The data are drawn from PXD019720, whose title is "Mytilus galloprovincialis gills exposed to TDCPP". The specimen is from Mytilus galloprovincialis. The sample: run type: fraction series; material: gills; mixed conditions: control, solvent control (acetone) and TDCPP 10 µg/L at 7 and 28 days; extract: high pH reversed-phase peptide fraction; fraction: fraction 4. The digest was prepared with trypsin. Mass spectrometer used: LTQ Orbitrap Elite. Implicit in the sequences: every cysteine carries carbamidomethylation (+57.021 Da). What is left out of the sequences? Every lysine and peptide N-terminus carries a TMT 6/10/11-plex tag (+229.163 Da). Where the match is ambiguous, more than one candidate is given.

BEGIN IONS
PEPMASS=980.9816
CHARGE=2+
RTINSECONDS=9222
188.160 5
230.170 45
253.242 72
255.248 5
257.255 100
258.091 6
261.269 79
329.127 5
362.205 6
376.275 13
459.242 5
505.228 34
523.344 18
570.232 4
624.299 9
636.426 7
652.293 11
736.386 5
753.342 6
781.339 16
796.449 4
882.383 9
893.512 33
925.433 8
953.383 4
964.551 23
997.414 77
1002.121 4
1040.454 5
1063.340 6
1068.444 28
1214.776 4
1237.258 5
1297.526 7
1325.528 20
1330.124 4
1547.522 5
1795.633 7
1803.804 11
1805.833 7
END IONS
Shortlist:
* CDFETDAPCIFK [high]
Molecular formula: C81[13C]8H135N17[15N]2O26S2 | Mass error: +0.5 ppm | Intensity explained: 52% | Bond coverage: 10 of 11 | Protein: Uncharacterized protein (MGAL_10B032120, A0A8B6CYA5) | Protein's organism: Mytilus galloprovincialis | Observed mass: 1959.949 Da | Residues the ladder does not order: C1-D2
Marked peaks:
mz,ion
230.170,whole tag
258.091,int. PC
329.127,int. APC
362.205,a1
376.275,y1
505.228,b2
523.344,y2
624.299,a3
636.426,y3
652.293,b3
753.342,a4
781.339,b4
796.449,y4
882.383,b5
893.512,y5
964.551,y6
997.414,b6
1040.454,a7
1068.444,b7
1325.528,b9